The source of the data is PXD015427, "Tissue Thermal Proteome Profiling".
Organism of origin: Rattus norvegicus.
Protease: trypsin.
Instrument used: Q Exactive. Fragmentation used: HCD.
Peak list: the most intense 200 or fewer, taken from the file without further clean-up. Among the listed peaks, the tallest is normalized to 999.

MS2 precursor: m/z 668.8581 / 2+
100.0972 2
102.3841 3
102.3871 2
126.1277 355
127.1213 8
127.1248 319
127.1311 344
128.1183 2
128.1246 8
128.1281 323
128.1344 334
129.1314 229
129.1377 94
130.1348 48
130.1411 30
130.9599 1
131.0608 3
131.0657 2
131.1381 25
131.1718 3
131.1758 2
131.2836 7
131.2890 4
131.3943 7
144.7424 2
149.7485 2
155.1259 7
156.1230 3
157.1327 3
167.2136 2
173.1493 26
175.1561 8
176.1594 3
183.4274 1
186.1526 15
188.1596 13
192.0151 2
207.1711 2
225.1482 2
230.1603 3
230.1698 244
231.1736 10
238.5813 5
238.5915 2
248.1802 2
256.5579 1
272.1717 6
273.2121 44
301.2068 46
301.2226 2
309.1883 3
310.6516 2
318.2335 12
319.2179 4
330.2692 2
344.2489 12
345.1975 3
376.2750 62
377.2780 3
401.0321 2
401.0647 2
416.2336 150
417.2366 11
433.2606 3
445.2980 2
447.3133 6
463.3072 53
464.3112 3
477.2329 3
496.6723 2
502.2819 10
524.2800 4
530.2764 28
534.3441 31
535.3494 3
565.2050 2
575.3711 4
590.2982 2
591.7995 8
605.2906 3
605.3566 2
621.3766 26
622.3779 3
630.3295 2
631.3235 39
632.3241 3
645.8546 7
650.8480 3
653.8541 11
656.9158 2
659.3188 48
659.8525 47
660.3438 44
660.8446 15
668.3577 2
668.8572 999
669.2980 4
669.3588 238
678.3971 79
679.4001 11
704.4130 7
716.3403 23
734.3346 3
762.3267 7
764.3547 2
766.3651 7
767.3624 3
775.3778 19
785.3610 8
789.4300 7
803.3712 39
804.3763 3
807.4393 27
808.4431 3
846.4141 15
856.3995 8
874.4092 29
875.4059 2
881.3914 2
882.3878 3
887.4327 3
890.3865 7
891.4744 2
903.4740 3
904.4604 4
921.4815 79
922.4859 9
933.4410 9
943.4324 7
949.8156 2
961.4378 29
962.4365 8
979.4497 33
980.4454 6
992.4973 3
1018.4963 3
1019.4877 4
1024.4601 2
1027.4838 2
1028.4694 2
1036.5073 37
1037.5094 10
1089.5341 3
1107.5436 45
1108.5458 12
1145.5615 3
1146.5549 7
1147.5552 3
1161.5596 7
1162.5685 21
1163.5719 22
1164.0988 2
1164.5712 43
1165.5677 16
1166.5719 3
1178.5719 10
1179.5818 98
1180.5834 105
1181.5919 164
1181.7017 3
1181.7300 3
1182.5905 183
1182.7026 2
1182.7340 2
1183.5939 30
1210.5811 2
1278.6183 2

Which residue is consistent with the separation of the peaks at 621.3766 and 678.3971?
The spacing of 57.0205 matches glycine (G), whose residue mass is 57.0215.

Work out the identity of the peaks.
* 376.2750 = y1 +K(tmt)
* 463.3072 = y2 +S
* 534.3441 = y3 +A
* 621.3766 = y4 +S
* 678.3971 = y5 +G
* 807.4393 = y6 +E
* 921.4815 = y7 +N
* 1036.5073 = y8 +D
* 301.2068 = b1 +(tmt)-A
* 416.2336 = b2 +D
* 530.2764 = b3 +N
* 659.3188 = b4 +E
* 716.3403 = b5 +G
* 803.3712 = b6 +S
* 874.4092 = b7 +A
* 961.4378 = b8 +S
* 445.2980 = y2-H2O
* 789.4300 = y6-H2O
* 903.4740 = y7-H2O
* 904.4604 = y7-NH3
* 1018.4963 = y8-H2O
* 1019.4877 = y8-NH3
* 785.3610 = b6-H2O
* 856.3995 = b7-H2O
* 943.4324 = b8-H2O
* 273.2121 = a1
* 502.2819 = a3
* 631.3235 = a4
* 775.3778 = a6
* 846.4141 = a7
* 933.4410 = a8
* 659.8525 = prec-H2O(2+)
* 660.3438 = prec-NH3(2+)
* 668.8572 = prec(2+)
* 230.1698 = intact tag
* 126.1277 = reporter ion
* 127.1213 = reporter ion
* 127.1248 = reporter ion
* 127.1311 = reporter ion
* 128.1246 = reporter ion
* 128.1281 = reporter ion
* 128.1344 = reporter ion
* 129.1314 = reporter ion
* 129.1377 = reporter ion
* 130.1348 = reporter ion
* 130.1411 = reporter ion
* 131.1381 = reporter ion
* 231.1736 = intact tag M+1
* 377.2780 = y1 M+1
* 417.2366 = b2 M+1
* 464.3112 = y2 M+1
* 535.3494 = y3 M+1
* 622.3779 = y4 M+1
* 632.3241 = a4 M+1
* 660.8446 = prec-NH3(2+) M+1
* 669.3588 = prec(2+) M+1
* 679.4001 = y5 M+1
* 804.3763 = b6 M+1
* 808.4431 = y6 M+1
* 875.4059 = b7 M+1
* 922.4859 = y7 M+1
* 962.4365 = b8 M+1
* 1037.5094 = y8 M+1

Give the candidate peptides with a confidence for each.
(tmt)-ADNEGSASK(tmt) (prob. 0.99)

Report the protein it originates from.
X-ray repair cross-complementing protein 6 (G22p1, Q8VIB1), residues 543 to 551; number of other genes with the same peptide: 1.

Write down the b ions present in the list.
b1, b2, b3, b4, b5, b6, b7 and b8.

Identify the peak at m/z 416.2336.
m/z 416.2336 is due to b2, that is, the first 2 residues (AD), charge 1+.